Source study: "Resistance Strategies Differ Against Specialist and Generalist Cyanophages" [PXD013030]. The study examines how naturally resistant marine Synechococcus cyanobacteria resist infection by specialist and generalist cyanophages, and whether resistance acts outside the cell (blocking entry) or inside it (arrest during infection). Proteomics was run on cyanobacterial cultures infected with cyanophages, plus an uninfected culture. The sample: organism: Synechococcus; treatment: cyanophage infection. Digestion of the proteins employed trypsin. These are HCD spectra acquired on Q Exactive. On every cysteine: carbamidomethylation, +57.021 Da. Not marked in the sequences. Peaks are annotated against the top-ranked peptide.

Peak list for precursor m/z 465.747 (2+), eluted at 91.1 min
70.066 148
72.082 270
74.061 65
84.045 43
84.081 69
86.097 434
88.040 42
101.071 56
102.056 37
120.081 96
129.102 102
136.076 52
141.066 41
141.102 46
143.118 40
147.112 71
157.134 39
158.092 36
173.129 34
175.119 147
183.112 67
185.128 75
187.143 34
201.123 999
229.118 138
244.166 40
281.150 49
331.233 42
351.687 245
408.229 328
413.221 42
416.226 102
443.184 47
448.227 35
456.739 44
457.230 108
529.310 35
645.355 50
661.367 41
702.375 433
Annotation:
84.08 imm(K-NH3)
86.10 imm(L/I)
88.04 a1
129.10 y1-H2O
147.11 y1
157.13 int(AI-CO)
185.13 int(AI)
201.12 a2
229.12 b2
331.23 y3
351.69 y8++
408.23 y9++
456.74 prec-H2O++
457.23 prec-NH3++
645.36 y7
702.38 y8
Peptide matches:
  DLGGAADAIK (very high)
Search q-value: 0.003 | Measured neutral mass: 929.479 Da | Cleavage: one end was not made by the enzyme | Order not fixed by the main ion series: G4-D7, A8-I9